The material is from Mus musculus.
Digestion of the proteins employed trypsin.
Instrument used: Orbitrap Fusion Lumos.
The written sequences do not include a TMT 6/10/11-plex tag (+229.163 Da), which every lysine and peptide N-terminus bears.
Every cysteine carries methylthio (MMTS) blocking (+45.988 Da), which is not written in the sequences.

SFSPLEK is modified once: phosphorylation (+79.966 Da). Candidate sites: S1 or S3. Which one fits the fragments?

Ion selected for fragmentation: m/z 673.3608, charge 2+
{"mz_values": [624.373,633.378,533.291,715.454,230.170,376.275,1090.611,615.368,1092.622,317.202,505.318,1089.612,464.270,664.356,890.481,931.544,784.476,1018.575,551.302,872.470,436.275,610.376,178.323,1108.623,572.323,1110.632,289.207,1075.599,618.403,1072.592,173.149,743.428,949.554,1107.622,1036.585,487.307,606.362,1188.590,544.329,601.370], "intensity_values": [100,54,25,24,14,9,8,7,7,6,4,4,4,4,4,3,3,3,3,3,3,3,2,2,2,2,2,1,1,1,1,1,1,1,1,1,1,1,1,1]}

The location is S3: SFS[+79.9663]PLEK. What is seen for b_1 at 317.202 and b_2 at 464.270 fits S3 and does not fit S1.

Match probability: 0.99
Labelled peaks:
376.275	y_1
505.318	y_2
618.403	y_3
715.454	y_4
317.202	b_1
464.270	b_2
487.307	y_2-H2O
601.370	y_3-NH3
784.476	y_5-H3PO4
931.544	y_6-H3PO4
533.291	b_3-H3PO4
743.428	b_5-H3PO4
872.470	b_6-H3PO4
289.207	a_1
436.275	a_2
624.373	prec-H3PO4(2+)
664.356	prec-H2O(2+)
230.170	whole tag